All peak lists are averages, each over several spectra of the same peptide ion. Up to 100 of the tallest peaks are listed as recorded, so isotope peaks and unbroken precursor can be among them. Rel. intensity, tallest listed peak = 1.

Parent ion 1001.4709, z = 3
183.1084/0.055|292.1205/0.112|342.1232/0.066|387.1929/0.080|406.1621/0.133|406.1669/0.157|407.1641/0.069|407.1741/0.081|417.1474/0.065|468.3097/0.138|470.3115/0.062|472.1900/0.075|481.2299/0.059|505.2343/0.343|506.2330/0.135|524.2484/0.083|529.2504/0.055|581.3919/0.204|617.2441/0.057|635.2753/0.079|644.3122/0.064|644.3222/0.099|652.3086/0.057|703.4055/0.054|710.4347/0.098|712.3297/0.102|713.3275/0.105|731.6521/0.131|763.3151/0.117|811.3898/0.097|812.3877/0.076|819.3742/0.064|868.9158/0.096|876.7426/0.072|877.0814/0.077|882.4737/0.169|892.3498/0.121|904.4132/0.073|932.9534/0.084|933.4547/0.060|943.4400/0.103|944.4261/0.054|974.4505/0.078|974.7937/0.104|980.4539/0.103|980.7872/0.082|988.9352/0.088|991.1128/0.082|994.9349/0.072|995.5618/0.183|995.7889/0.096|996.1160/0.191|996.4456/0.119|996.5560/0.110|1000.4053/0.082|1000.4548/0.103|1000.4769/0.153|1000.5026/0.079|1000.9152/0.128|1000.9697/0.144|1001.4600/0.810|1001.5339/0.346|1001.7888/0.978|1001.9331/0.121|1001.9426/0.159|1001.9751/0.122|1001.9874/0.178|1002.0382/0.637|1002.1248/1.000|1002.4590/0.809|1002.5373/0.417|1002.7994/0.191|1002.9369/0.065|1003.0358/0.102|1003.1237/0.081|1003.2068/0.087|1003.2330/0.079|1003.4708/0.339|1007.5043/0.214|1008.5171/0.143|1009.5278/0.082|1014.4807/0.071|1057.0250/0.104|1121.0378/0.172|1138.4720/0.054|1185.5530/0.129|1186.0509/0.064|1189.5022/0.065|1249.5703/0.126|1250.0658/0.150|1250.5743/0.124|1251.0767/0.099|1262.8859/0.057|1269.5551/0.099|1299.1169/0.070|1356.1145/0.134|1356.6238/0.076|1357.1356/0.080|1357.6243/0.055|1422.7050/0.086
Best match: YQNVEEEM[+15.9949]VQLLQLAIDC[+57.0215]SAQHPDR
ID confidence: 99%
Molecular formula: C126H200N36O45S2 | Theoretical neutral mass: 3001.3910 Da | Order not shown by the fragments: Y1-Q2, M8-V9, L11-L14, A15-A20, P23-R25
Peak identities: 292.1205 = b2, 387.1929 = y3, 406.1669 = b3, 407.1641 = b3 isotope, 407.1741 = b3 isotope, 468.3097 = int LLQL, 472.1900 = int NVEE, 505.2343 = b4, 506.2330 = y4-H2O, 524.2484 = y4, 617.2441 = b5-NH3, 635.2753 = y11 2+, 652.3086 = y5, 763.3151 = b6, 868.9158 = y15 2+, 892.3498 = b7, 904.4132 = y23 3+, 932.9534 = y16 2+, 933.4547 = y16 2+ isotope, 995.7889 = precursor-NH3 3+, 996.1160 = precursor-NH3 3+ isotope, 996.4456 = precursor-NH3 3+ 2nd isotope, 1001.4600 = precursor 3+, 1001.7888 = precursor 3+ isotope, 1138.4720 = b9, 1249.5703 = y21 2+, 1250.0658 = y21 2+ isotope, 1250.5743 = y21 2+ 2nd isotope, 1251.0767 = y21 2+ 3rd isotope, 1269.5551 = y11, 1299.1169 = y22 2+, 1356.1145 = y23 2+, 1356.6238 = y23 2+ isotope, 1357.1356 = y23 2+ 2nd isotope, 1357.6243 = y23 2+ 3rd isotope

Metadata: Sample organism: Zea mays. Precursor fragmentation: CID.